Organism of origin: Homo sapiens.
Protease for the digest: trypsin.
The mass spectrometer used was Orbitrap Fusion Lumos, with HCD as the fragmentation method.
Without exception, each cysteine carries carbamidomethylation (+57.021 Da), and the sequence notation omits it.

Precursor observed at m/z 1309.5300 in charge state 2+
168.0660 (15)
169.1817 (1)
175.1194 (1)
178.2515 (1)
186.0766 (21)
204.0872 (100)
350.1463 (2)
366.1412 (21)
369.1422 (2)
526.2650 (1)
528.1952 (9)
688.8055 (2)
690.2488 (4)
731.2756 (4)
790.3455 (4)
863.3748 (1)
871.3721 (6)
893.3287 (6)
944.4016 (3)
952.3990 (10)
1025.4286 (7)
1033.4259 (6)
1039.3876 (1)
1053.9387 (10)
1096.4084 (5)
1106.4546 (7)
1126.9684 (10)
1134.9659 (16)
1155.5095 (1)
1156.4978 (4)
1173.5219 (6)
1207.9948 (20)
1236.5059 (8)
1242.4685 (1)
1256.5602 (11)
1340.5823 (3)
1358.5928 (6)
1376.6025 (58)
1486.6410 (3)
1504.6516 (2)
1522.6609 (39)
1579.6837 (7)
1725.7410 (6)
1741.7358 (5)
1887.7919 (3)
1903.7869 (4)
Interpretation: EEQFN[+1444.5339]STYR
Posterior probability: 90%
Runners-up: none
Formula: C106H164N18O58
Calculated monoisotopic mass: 2617.0437 Da
Error: +0.7 ppm
Share of listed intensity explained: 70%
Residues the ladder does not order: E1-N5, S6-Y8
Peak labels: 168.0660: oxonium HexNAc-2H2O; 175.1194: y1; 186.0766: oxonium HexNAc-H2O; 204.0872: oxonium HexNAc; 366.1412: oxonium HexHexNAc; 369.1422: b3-H2O; 526.2650: y4; 528.1952: oxonium Hex2HexNAc; 688.8055: Y1(2+); 790.3455: Y2(2+); 863.3748: Y2+Fuc(2+); 871.3721: Y3(2+); 952.3990: Y4(2+); 1033.4259: Y5(2+); 1173.5219: Y0; 1376.6025: Y1; 1522.6609: Y1+Fuc; 1579.6837: Y2; 1725.7410: Y2+Fuc; 1741.7358: Y3; 1903.7869: Y4